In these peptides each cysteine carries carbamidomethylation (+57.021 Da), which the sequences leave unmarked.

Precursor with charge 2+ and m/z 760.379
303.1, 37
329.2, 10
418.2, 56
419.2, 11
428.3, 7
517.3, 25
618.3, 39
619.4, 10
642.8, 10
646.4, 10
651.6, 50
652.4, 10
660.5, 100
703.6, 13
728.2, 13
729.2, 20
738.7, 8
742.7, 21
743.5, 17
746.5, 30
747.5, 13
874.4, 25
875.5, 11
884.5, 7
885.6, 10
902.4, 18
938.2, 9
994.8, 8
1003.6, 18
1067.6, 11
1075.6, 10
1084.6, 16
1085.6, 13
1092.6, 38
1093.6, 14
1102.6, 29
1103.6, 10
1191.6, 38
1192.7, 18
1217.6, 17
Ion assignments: y2 (303.1) | b3 (329.2) | y3 (418.2) | y3 iso1 (419.2) | b4 (428.3) | y4 (517.3) | y5 (618.3) | y5 iso1 (619.4) | b5 (646.4) | y10^2 (660.5) | y7 (874.4) | y7 iso1 (875.5) | b7-H2O (884.5) | b7 (902.4) | b8 (1003.6) | b9-H2O (1084.6) | b9-H2O iso1 (1085.6) | y8 (1092.6) | y8 iso1 (1093.6) | b9 (1102.6) | b9 iso1 (1103.6) | y9 (1191.6) | y9 iso1 (1192.7) | b10 (1217.6)
Proposed peptide: SLQVW[Dioxidation]QQTVDQR - highly likely, 90%
Formula: C64H102N20O23
Bond coverage: 8 of 11
From protein: Centrosomal protein of 97 kDa (CEP97, Q8IW35)
Protein's organism: Homo sapiens
Precursor neutral mass: 1518.743 Da

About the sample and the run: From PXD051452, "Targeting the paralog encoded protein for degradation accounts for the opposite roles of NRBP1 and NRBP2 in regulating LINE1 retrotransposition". Sampled organism(s): Homo sapiens. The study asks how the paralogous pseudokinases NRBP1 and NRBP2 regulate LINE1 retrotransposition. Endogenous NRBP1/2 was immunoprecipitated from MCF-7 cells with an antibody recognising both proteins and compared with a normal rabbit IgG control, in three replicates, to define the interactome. Experimental condition: strain: MCF-7; material: cells; extract: immunoprecipitate, in-gel trypsin digest. Proteins were subjected to digestion with trypsin. Fragment masses are of low resolution, good to about 0.5 m/z.